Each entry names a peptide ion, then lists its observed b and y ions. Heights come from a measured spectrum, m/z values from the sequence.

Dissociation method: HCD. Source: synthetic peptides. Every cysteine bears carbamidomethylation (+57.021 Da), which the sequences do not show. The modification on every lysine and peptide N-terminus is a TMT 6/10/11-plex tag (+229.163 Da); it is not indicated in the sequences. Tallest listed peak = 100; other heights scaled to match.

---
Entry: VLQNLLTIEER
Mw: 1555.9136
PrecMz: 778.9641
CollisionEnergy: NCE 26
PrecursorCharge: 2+
x: [175.119, 304.162, 329.239, 433.204, 442.323, 546.288, 570.381, 647.336, 684.424, 760.420, 797.508, 873.504, 910.592, 987.547, 1011.640, 1115.605, 1124.724, 1228.690, 1253.767, 1382.809]
h: [53, 100, 73, 8, 31, 6, 21, 14, 14, 15, 21, 8, 24, 19, 17, 23, 10, 52, 54, 27]
label: ["y1", "y2", "b1", "y3", "b2", "y4", "b3", "y5", "b4", "y6", "b5", "y7", "b6", "y8", "b7", "y9", "b8", "y10", "b9", "b10"]

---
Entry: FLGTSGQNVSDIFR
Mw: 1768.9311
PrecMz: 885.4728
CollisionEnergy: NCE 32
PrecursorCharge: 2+
x: [175.119, 322.187, 377.239, 435.271, 490.323, 547.344, 550.298, 637.330, 648.392, 697.357, 735.424, 736.399, 792.445, 850.442, 920.504, 978.500, 1034.547, 1035.522, 1122.554, 1133.615, 1220.647, 1223.601, 1280.623, 1335.674, 1393.707, 1448.758, 1595.827]
h: [43, 10, 85, 100, 55, 21, 7, 11, 21, 1, 15, 9, 7, 8, 14, 3, 15, 19, 15, 12, 5, 9, 40, 39, 31, 6, 9]
label: ["y1", "y2", "b1", "y3", "b2", "b3", "y4", "y5", "b4", "y13++", "b5", "y6", "b6", "y7", "b7", "y8", "b8", "y9", "y10", "b9", "b10", "y11", "y12", "b11", "y13", "b12", "b13"]

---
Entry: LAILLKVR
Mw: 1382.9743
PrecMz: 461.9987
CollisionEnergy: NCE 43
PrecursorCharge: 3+
x: [175.119, 274.187, 316.226, 343.254, 372.768, 414.291, 429.310, 485.852, 521.371, 527.375, 555.904, 631.445, 640.460, 744.529, 753.544, 857.613, 970.697, 1041.735]
h: [92, 11, 2, 44, 4, 100, 6, 10, 35, 87, 45, 7, 44, 12, 12, 16, 6, 9]
label: ["y1", "y2", "y3++", "b1", "y4++", "b2", "y5++", "y6++", "y7++", "b3", "b6++", "y3", "b4", "y4", "b5", "y5", "y6", "y7"]

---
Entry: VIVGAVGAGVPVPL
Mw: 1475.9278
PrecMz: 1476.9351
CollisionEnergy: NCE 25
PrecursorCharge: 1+
x: [229.155, 329.239, 425.276, 442.323, 541.391, 598.413, 669.450, 709.424, 768.518, 825.540, 896.577, 953.598, 1052.667, 1149.719, 1248.788]
h: [3, 2, 3, 3, 6, 2, 8, 1, 21, 7, 16, 19, 100, 1, 29]
label: ["y2", "b1", "y4", "b2", "b3", "b4", "b5", "y8", "b6", "b7", "b8", "b9", "b10", "b11", "b12"]

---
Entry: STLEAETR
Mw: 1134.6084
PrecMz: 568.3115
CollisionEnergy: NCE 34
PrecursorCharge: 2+
x: [175.119, 276.167, 418.250, 476.246, 531.334, 660.377, 731.414, 819.421, 860.456, 961.504]
h: [43, 100, 6, 17, 7, 35, 20, 5, 77, 4]
label: ["y1", "y2", "b2", "y4", "b3", "b4", "b5", "y7", "b6", "b7"]

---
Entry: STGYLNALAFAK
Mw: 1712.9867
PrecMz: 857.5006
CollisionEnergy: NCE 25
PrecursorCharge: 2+
x: [317.202, 376.276, 418.250, 447.313, 475.271, 594.381, 638.335, 665.418, 751.419, 778.502, 865.462, 936.499, 963.582, 1049.583, 1076.667, 1120.620, 1267.688, 1296.751, 1338.725]
h: [39, 100, 32, 80, 23, 75, 53, 78, 50, 39, 31, 44, 49, 38, 26, 40, 17, 13, 13]
label: ["b1", "y1", "b2", "y2", "b3", "y3", "b4", "y4", "b5", "y5", "b6", "b7", "y7", "b8", "y8", "b9", "b10", "y10", "b11"]

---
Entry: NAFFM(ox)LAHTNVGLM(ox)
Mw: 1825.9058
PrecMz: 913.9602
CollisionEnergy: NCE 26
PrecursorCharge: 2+
x: [166.053, 336.159, 344.213, 415.250, 435.227, 549.270, 562.319, 589.305, 639.829, 650.318, 696.850, 746.384, 774.895, 787.377, 831.437, 858.414, 969.507, 1040.544, 1177.603]
h: [8, 6, 6, 6, 8, 10, 8, 8, 12, 8, 31, 100, 53, 10, 80, 6, 8, 18, 12]
label: ["y1", "y3", "b1", "b2", "y4", "y5", "b3", "b8++", "b9++", "y6", "b10++", "b11++", "b12++", "y7", "b13++", "y8", "b6", "b7", "b8"]

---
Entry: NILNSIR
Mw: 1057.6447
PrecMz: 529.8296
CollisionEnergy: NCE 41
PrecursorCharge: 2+
x: [175.119, 288.203, 344.213, 375.235, 457.297, 489.278, 570.381, 602.362, 684.424, 715.446, 771.456]
h: [100, 12, 62, 9, 90, 11, 59, 19, 65, 17, 40]
label: ["y1", "y2", "b1", "y3", "b2", "y4", "b3", "y5", "b4", "y6", "b5"]

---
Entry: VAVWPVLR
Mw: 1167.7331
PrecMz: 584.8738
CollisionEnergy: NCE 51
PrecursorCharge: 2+
x: [175.119, 288.203, 329.239, 387.271, 400.276, 484.324, 499.344, 670.404, 685.423, 769.472, 840.509]
h: [65, 7, 45, 2, 100, 16, 83, 4, 17, 1, 3]
label: ["y1", "y2", "b1", "y3", "b2", "y4", "b3", "y5", "b4", "y6", "y7"]

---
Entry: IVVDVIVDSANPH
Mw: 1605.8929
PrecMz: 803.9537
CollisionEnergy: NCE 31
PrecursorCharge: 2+
x: [156.077, 253.130, 343.254, 367.172, 438.210, 442.323, 525.242, 541.391, 640.269, 656.418, 739.337, 755.486, 868.570, 951.489, 967.639, 1066.516, 1082.666, 1165.585, 1169.698, 1240.735, 1264.653, 1354.778]
h: [34, 100, 14, 7, 3, 18, 13, 9, 4, 22, 3, 30, 34, 2, 15, 1, 21, 2, 8, 7, 3, 27]
label: ["y1", "y2", "b1", "y3", "y4", "b2", "y5", "b3", "y6", "b4", "y7", "b5", "b6", "y9", "b7", "y10", "b8", "y11", "b9", "b10", "y12", "b11"]

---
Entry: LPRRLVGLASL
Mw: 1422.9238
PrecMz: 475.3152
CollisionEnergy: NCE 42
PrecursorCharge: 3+
x: [132.102, 219.134, 298.708, 343.254, 376.758, 433.300, 440.307, 482.835, 511.345, 541.346, 567.887, 596.408, 603.406, 646.922, 1021.683]
h: [100, 71, 6, 33, 14, 4, 1, 12, 62, 2, 42, 2, 10, 1, 3]
label: ["y1", "y2", "b3++", "b1", "b4++", "b5++", "b2", "b6++", "b7++", "y10++", "b8++", "b3", "b9++", "b10++", "b7"]

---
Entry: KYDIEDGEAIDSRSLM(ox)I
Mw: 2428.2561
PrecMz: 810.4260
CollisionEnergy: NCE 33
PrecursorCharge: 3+
x: [279.137, 294.218, 375.749, 433.263, 489.805, 554.326, 587.428, 611.840, 640.350, 704.872, 722.387, 740.390, 796.932, 837.413, 854.446, 865.518, 897.962, 950.498, 978.602, 1021.535, 1076.070, 1150.577, 1207.599, 1222.672, 1322.626, 1564.752]
h: [5, 4, 3, 100, 10, 24, 6, 76, 10, 36, 28, 32, 13, 9, 50, 4, 1, 5, 1, 5, 2, 1, 10, 1, 2, 3]
label: ["y2", "b1++", "b2++", "b3++", "b4++", "b5++", "b1", "b6++", "b7++", "b8++", "y6", "b9++", "b10++", "y7", "b11++", "b3", "b12++", "y8", "b4", "y9", "b15++", "y10", "y11", "b6", "y12", "y14"]